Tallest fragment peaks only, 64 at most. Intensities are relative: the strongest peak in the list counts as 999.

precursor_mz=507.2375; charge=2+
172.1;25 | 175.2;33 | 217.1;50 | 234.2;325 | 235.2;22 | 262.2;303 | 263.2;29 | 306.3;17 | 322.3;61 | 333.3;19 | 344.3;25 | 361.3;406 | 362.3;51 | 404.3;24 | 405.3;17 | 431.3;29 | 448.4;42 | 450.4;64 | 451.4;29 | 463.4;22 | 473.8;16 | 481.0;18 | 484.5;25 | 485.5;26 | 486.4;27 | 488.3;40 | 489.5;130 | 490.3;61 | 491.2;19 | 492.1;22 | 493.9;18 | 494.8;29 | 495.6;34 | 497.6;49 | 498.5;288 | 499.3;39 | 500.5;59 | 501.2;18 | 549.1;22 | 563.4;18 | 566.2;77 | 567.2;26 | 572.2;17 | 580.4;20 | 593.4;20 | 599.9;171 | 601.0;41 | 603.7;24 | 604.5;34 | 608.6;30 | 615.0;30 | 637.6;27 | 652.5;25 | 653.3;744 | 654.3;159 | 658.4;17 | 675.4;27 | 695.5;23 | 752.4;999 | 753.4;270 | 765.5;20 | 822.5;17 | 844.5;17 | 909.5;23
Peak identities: 175.2 = y1; 322.3 = y2; 566.2 = y4; 653.3 = y5; 752.4 = y6; 450.4 = y7++; 262.2 = b2; 361.3 = b3; 448.4 = b4; 344.3 = b3-NH3; 431.3 = b4-NH3; 234.2 = a2; 498.5 = precursor-H2O++; 362.3 = b3 13C; 567.2 = y4 13C; 654.3 = y5 13C; 753.4 = y6 13C
Suggested sequence: NFVSDEFR, 99%
Chemical formula: C45H64N12O15; Calculated monoisotopic mass: 1012.4614 Da; Intensity explained: 72%; Bond coverage: 6 of 7; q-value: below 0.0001

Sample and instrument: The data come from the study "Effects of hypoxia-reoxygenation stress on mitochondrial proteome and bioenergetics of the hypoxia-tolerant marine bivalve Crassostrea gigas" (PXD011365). Sample: Magallana gigas. The sample: material: gill mitochondria; extract: phosphoprotein-enriched mitochondrial proteins. Protease for the digest: trypsin. Fragment masses are of low resolution, good to about 0.5 m/z.